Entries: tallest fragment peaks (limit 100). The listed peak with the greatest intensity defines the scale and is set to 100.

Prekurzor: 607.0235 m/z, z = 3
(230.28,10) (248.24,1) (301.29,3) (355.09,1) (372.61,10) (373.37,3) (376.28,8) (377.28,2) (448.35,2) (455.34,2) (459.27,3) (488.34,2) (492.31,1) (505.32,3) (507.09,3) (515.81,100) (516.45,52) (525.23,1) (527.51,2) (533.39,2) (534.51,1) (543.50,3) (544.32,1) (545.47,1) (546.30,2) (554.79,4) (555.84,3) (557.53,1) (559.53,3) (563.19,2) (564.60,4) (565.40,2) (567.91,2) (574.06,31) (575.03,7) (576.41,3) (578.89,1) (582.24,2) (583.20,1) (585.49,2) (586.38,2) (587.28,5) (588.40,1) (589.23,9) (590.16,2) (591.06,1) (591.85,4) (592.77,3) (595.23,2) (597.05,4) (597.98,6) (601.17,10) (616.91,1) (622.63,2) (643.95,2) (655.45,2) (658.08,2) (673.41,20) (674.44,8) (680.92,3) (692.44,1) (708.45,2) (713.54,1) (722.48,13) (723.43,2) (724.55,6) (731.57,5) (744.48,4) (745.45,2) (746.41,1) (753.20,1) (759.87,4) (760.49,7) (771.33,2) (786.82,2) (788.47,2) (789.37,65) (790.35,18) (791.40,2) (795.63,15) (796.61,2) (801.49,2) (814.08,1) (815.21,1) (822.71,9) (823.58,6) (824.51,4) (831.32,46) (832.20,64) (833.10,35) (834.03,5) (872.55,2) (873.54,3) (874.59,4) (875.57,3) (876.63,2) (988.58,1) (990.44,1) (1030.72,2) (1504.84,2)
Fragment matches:
230.28 → b3²⁺
301.29 → b1
376.28 → y1
377.28 → y1 isotope
459.27 → b3
488.34 → y2-NH3
505.32 → y2
515.81 → y5²⁺
574.06 → b7²⁺
576.41 → y3
587.28 → b4
588.40 → b4 isotope
601.17 → prec-H2O³⁺
673.41 → y4
680.92 → y8²⁺
722.48 → b10²⁺
724.55 → y9²⁺
759.87 → y10²⁺
789.37 → b6
790.35 → b6 isotope
Candidate sequences:
1. (tmt)-AASQSDK(tmt)PAEK(tmt) - 99%
Modified residues: a TMT 6/10/11-plex tag on the N-terminus, a TMT 6/10/11-plex tag on K7 and a TMT 6/10/11-plex tag on K11
Theoretical neutral mass: 1818.0456 Da
Mass error: +1.7 ppm
Bond coverage: 9 of 10
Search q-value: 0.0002
From protein: Ena/VASP-like protein (EVL, Q9UI08)
Location: 281-291
Measured neutral mass: 1818.049 Da
Residues the ladder does not order: S5-D6

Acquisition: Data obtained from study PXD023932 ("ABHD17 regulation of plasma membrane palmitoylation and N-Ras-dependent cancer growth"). The biological material was derived from Homo sapiens. Sample conditions: strain: OCI-AML3; material: cells. Digestion protease: trypsin. Peptide fragmentation: CID. MS2 resolution: low (0.5 m/z tolerance).